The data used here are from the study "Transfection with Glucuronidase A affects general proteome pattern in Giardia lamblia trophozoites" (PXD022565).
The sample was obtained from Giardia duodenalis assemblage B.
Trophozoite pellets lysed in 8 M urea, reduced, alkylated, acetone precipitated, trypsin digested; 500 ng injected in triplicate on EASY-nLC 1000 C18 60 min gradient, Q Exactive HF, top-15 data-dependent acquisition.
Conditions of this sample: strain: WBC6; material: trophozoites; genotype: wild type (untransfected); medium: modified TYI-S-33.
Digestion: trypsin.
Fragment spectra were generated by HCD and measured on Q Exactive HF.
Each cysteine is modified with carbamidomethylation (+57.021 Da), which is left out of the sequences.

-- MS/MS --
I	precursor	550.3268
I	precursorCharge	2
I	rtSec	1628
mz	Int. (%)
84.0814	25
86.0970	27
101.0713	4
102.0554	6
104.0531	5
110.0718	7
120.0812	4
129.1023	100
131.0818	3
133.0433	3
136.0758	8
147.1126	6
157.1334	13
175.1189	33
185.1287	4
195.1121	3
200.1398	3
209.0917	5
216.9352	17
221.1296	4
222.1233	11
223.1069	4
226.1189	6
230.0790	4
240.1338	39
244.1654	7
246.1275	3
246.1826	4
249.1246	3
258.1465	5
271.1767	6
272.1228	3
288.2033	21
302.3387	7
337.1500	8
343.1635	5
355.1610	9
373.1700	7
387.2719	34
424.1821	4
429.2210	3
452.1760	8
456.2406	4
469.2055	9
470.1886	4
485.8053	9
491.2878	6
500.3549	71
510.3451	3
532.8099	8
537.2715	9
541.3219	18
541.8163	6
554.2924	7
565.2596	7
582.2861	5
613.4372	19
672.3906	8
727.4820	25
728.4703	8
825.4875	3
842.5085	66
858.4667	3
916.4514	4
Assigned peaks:
ion	m/z
K-NH3 immonium	84.0814
L/I immonium	86.0970
a(1)	102.0554
y(1)	175.1189
internal-DN	230.0790
b(2)-H2O	240.1338
b(2)	258.1465
y(2)-NH3	271.1767
y(2)	288.2033
internal-DNI	343.1635
b(3)-H2O	355.1610
b(3)	373.1700
y(3)	387.2719
b(4)-H2O	469.2055
b(4)-NH3	470.1886
y(8)^2	485.8053
y(4)	500.3549
precursor-H2O^2	541.3219
precursor-NH3^2	541.8163
b(5)-H2O	582.2861
y(5)	613.4372
y(6)	727.4820
y(7)-NH3	825.4875
y(7)	842.5085
Top hit: EKDNILVIR (near certain)
Mods: none; Mass error: -0.6 ppm; Bonds covered: 8 of 8